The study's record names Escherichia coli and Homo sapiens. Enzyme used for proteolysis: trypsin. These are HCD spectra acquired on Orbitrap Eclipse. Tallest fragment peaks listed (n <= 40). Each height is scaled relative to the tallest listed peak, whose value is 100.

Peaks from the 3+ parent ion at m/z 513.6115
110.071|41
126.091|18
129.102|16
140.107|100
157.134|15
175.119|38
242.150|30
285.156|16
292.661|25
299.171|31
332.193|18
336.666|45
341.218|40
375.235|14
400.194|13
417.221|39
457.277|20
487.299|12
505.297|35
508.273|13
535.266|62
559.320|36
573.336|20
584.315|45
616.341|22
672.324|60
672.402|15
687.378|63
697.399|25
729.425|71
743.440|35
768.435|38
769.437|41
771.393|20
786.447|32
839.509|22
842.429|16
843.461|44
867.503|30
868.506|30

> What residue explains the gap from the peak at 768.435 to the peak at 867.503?
gap=99.068; residue=valine (V); residue mass=99.068

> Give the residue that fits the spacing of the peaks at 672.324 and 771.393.
The residue mass of valine (V) is 99.068, which matches the gap of 99.069.

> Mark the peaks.
y1 +R at 175.119, y3 +TV at 375.235, y4 +C(cam) at 535.266, y5 +H at 672.324, y5^2 at 336.666, y6 +V at 771.393, y7 +A at 842.429, b3 +RNE at 400.194, b4 +K(prop) at 584.315, b4^2 at 292.661, b5 +I at 697.399, b6 +A at 768.435, b7 +V at 867.503, a7 at 839.509, H immonium at 110.071, b7+i at 868.506

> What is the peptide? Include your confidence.
RNEK(prop)IAVHC(cam)TVR
Est. probability: 90%